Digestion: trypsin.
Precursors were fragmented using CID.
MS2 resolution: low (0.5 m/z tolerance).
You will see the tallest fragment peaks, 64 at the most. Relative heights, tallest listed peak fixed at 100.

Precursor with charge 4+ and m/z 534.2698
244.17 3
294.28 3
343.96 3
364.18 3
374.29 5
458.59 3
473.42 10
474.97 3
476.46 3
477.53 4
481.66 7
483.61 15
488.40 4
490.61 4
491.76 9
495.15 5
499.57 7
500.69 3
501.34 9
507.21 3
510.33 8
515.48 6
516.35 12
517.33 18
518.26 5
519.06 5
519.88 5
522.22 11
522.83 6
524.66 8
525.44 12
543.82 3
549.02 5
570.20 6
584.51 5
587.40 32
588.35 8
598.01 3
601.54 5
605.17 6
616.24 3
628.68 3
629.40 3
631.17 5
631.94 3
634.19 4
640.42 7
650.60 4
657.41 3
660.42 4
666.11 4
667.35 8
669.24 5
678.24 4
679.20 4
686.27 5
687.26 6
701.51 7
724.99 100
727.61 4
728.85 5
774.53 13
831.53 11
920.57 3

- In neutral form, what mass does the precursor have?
  Result 2133.050 Da; calc: (m/z − 1.00728) × 4.

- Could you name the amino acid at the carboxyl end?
  K, that is, lysine.

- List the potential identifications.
  LERYFDHSVDADVNVNLK
Confidence in the match: 99%

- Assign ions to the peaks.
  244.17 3 unassigned
294.28 3 unassigned
343.96 3 unassigned
364.18 3 unassigned
374.29 5 y3
458.59 3 unassigned
473.42 10 y4
474.97 3 unassigned
476.46 3 unassigned
477.53 4 unassigned
481.66 7 unassigned
483.61 15 b12^3
488.40 4 unassigned
490.61 4 unassigned
491.76 9 unassigned
495.15 5 unassigned
499.57 7 unassigned
500.69 3 unassigned
501.34 9 unassigned
507.21 3 unassigned
510.33 8 unassigned
515.48 6 unassigned
516.35 12 unassigned
517.33 18 unassigned
518.26 5 unassigned
519.06 5 unassigned
519.88 5 unassigned
522.22 11 unassigned
522.83 6 unassigned
524.66 8 unassigned
525.44 12 unassigned
543.82 3 unassigned
549.02 5 unassigned
570.20 6 unassigned
584.51 5 unassigned
587.40 32 y5
588.35 8 y5 isotope
598.01 3 unassigned
601.54 5 unassigned
605.17 6 unassigned
616.24 3 unassigned
628.68 3 unassigned
629.40 3 unassigned
631.17 5 unassigned
631.94 3 unassigned
634.19 4 unassigned
640.42 7 unassigned
650.60 4 unassigned
657.41 3 unassigned
660.42 4 unassigned
666.11 4 unassigned
667.35 8 unassigned
669.24 5 unassigned
678.24 4 unassigned
679.20 4 unassigned
686.27 5 unassigned
687.26 6 unassigned
701.51 7 unassigned
724.99 100 b12^2
727.61 4 unassigned
728.85 5 unassigned
774.53 13 b13^2
831.53 11 b14^2
920.57 3 unassigned

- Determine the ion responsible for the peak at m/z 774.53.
  The peak at m/z 774.53 belongs to b13^2, i.e. the first 13 residues (LERYFDHSVDADV), charge 2+.

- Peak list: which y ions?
  y3, y4 and y5.

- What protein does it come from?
  Ribosome hibernation promotion factor (yvyD, P28368), residues 27 to 44.